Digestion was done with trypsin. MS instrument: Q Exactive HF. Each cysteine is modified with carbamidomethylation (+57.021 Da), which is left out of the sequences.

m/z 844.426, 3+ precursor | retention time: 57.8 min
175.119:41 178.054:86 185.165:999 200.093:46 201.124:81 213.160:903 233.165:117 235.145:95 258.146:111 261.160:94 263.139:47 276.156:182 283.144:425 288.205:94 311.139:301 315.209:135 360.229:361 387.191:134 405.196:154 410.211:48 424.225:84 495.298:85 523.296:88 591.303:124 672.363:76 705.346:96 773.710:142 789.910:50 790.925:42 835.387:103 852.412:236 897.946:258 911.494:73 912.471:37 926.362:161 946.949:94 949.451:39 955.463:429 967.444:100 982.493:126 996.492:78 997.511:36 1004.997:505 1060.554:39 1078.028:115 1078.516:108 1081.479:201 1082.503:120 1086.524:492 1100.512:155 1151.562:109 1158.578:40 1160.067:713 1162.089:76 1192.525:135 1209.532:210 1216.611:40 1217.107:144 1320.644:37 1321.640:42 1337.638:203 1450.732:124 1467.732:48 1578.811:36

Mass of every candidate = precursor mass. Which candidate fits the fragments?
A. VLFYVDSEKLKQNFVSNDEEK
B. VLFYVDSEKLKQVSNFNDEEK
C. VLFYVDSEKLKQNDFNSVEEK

The answer is C, VLFYVDSEKLKQNDFNSVEEK.

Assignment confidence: 99%
Annotated peaks: 185.165 = a2 | 213.160 = b2 | 233.165 = LF-CO internal | 235.145 = YV-CO internal | 258.146 = y2-H2O | 261.160 = LF internal | 263.139 = YV internal | 276.156 = y2 | 283.144 = FY-CO internal | 311.139 = FY internal | 360.229 = b3 | 387.191 = y3-H2O | 405.196 = y3 | 410.211 = FYV internal | 424.225 = LFY internal | 495.298 = a4 | 523.296 = b4 | 591.303 = y5 | 705.346 = y6 | 773.710 = y19³⁺ | 789.910 = y13²⁺ | 835.387 = y7-NH3 | 852.412 = y7 | 897.946 = y15²⁺ | 946.949 = y16-NH3²⁺ | 955.463 = y16²⁺ | 967.444 = y8 | 996.492 = y17-NH3²⁺ | 1004.997 = y17²⁺ | 1078.028 = y18-NH3²⁺ | 1081.479 = y9 | 1086.524 = y18²⁺ | 1151.562 = y19-NH3²⁺ | 1160.067 = y19²⁺ | 1192.525 = y10-NH3 | 1209.532 = y10 | 1216.611 = y20²⁺ | 1337.638 = y11 | 1450.732 = y12 | 1578.811 = y13